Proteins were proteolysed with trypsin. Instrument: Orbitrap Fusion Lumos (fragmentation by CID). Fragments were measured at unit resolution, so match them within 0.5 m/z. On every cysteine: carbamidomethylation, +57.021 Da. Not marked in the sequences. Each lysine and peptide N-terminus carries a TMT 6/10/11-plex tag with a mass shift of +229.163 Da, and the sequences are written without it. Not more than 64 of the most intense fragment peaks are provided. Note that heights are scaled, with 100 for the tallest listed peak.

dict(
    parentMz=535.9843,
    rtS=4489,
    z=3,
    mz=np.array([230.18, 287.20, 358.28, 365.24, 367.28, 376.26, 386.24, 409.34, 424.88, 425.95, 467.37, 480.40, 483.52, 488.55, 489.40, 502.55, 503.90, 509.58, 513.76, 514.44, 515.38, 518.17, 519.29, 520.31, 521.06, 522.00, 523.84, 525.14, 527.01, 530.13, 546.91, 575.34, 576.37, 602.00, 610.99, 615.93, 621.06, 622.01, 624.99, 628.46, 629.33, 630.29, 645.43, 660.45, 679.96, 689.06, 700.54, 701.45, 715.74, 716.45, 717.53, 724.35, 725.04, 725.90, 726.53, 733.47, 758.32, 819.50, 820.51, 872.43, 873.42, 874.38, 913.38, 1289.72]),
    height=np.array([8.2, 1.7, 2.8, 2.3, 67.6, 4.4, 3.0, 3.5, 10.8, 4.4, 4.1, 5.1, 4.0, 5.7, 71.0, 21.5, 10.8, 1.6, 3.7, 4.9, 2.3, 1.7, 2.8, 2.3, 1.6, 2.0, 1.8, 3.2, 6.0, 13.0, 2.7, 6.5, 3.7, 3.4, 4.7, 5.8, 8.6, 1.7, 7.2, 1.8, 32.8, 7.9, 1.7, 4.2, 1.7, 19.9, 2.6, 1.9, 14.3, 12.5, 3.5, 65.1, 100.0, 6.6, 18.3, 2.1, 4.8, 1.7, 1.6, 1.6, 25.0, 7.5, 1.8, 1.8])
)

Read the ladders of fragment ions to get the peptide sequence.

The precursor has m/z 535.9843 and charge 3+, which gives a neutral mass of 1604.931 Da.

b fragments, read from the N-terminus, starting with one proton (1.007):
b1 287.20: +286.19 = G with the terminal +229.16
b2 386.24: +99.04 = V
b3 514.44: +128.20 = Q
b4 629.33: +114.89 = D
b5 758.32: +128.99 = E
b6 873.42: +115.10 = D
Going from the last b ion to the whole peptide (MH+ minus water): 714.51 = maybe K(+229.16) + K(+229.16)

Partial sequence: GVQDED{714.51}.

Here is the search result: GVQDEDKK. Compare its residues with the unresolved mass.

714.51 = K[TMT6plex]K[TMT6plex] (calculated 714.516)
Its calculated mass is 1604.934 Da, and the precursor gives 1604.931.

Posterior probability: 0.99
Matched peaks: 376.26 [y1], 733.47 [y2], 367.28 [y2++], 424.88 [y3++], 489.40 [y4++], 546.91 [y5++], 610.99 [y6++], 660.45 [y7++], 287.20 [b1], 386.24 [b2], 514.44 [b3], 629.33 [b4], 758.32 [b5], 873.42 [b6], 615.93 [b7++], 716.45 [y2-NH3], 480.40 [y4-H2O++], 530.13 [precursor-H2O+++], 515.38 [b3 isotope], 630.29 [b4 isotope], 717.53 [y2-NH3 isotope], 874.38 [b6 isotope]